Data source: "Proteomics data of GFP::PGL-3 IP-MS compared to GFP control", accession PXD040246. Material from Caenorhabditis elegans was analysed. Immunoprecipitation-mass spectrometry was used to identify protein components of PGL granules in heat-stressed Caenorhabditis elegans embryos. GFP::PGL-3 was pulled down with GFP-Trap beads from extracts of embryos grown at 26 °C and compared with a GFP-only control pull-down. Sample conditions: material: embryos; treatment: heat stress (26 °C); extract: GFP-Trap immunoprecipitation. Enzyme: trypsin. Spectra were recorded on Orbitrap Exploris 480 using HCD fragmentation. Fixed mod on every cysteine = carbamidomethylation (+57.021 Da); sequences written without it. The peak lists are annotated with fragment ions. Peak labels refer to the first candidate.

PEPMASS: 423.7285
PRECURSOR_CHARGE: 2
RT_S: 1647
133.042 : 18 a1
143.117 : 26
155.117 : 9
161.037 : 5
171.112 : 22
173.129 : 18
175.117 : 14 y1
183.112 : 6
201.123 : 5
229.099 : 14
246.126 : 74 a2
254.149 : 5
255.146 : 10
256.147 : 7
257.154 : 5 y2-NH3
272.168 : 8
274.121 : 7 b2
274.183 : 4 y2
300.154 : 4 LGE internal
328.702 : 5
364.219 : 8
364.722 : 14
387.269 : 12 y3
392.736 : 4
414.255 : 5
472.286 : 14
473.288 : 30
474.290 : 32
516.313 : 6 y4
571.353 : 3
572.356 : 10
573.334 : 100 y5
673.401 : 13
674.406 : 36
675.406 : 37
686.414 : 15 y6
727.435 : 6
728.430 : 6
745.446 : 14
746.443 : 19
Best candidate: CLGELVR
Match probability: 99%
Mods: only the fixed ones
Molecular formula: C35H63N11O11S
Mass error: -0.6 ppm
Intensity explained: 40%
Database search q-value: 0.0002
Residues the ladder does not order: none